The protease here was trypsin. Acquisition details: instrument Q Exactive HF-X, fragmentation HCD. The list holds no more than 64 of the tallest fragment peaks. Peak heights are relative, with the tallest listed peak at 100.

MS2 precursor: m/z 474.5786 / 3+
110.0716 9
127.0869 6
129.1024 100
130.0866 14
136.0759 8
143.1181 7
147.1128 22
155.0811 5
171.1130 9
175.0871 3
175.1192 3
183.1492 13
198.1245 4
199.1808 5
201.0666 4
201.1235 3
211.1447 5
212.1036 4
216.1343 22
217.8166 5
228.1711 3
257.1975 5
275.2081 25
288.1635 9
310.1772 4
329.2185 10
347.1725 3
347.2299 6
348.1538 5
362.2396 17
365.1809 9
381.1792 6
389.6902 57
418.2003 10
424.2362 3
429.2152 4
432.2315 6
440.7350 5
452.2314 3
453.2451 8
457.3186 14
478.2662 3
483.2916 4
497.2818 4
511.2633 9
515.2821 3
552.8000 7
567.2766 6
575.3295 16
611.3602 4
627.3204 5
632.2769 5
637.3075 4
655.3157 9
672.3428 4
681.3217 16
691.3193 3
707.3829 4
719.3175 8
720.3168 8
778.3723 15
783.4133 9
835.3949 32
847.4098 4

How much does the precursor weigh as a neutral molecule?
First m/z − 1.00728, then × 3: 1420.714 Da.

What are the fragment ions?
147.1128 -> y1+ +K, 365.1809 -> y2+ +W[Dioxidation], 478.2662 -> y3+ +I, 575.3295 -> y4+ +P, 288.1635 -> y4++, 424.2362 -> y7++ +GSK, 632.2769 -> b6+, 719.3175 -> b7+ +S, 847.4098 -> b8+ +K, 129.1024 -> y1-H2O+, 130.0866 -> y1-NH3+, 347.1725 -> y2-H2O+, 348.1538 -> y2-NH3+, 511.2633 -> b5-CH4SO+, 655.3157 -> b7-CH4SO+, 783.4133 -> b8-CH4SO+, 691.3193 -> a7+, 453.2451 -> parent-CH4SO+++

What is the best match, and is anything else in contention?
GM[Oxidation]RVDGSKPIW[Dioxidation]K - fairly confident, 90%

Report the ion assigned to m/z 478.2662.
The annotation at m/z 478.2662 is y3+, which stands for the last 3 residues (IWK), charge 1+.

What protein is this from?
FMR1-interacting protein NUFIP2 (Nufip2, Q5F2E7), residues 270 to 281.